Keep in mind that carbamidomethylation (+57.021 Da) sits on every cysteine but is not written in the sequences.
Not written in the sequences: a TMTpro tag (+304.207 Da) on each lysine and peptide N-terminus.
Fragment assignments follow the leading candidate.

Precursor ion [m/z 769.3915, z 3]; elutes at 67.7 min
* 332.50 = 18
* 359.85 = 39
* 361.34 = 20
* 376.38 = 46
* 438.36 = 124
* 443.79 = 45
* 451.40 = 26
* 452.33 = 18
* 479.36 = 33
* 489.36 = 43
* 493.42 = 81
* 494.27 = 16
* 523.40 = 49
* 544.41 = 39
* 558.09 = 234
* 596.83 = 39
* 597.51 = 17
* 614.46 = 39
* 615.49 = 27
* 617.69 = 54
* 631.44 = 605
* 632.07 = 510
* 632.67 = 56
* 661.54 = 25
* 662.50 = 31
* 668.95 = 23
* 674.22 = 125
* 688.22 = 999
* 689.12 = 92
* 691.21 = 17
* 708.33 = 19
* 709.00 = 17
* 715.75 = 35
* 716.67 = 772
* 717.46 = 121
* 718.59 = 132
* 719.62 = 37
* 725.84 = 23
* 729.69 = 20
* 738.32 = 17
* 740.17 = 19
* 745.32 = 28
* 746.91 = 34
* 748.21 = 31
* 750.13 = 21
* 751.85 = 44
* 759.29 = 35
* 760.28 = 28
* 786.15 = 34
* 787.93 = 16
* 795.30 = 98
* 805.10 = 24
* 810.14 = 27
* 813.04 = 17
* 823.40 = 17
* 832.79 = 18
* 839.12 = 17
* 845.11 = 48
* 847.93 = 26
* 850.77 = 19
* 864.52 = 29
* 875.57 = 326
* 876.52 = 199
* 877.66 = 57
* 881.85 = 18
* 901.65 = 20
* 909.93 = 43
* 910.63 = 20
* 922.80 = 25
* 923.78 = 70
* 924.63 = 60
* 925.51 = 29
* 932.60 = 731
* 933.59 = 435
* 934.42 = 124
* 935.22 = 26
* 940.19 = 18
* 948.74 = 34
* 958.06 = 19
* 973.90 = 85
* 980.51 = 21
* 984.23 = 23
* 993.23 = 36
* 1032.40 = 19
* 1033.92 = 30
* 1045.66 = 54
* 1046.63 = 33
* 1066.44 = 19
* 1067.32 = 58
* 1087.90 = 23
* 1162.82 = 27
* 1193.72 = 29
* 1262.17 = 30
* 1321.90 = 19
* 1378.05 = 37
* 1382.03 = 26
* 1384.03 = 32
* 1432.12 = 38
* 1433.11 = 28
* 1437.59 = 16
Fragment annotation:
ion	m/z
y3	361.34
y4	489.36
y7	875.57
y7(2+)	438.36
y8	932.60
y9	1045.66
y9(2+)	523.40
y11(2+)	661.54
y14(2+)	795.30
b3	718.59
b6(2+)	493.42
b7(2+)	558.09
b8(2+)	631.44
b9(2+)	688.22
b10	1432.12
b10(2+)	716.67
b12(2+)	845.11
b14(2+)	973.90
b3 M+1	719.62
y8 M+1	933.59
y9 M+1	1046.63
b10 M+1	1433.11
Rank 1: HIYPAVEFLGPCEQGER - 99%
Mods: only the fixed ones
Elemental formula: C97[13C]7H157N25[15N]2O30S
Precursor error: +1.8 ppm
Share of listed intensity explained: 61%
Backbone bonds with an ion: 9 of 16
Source protein: Nuclear factor of activated T-cells, cytoplasmic 2 (NFATC2, Q13469)
Neutral mass: 2305.153 Da

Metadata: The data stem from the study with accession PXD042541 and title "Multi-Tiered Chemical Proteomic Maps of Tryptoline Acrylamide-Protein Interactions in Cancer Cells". The sample originates from Homo sapiens. Recorded for this sample: strain: Ramos; material: cells. Enzyme used for proteolysis: trypsin. Note that fragmentation was by CID. MS2 resolution: low (0.5 m/z tolerance).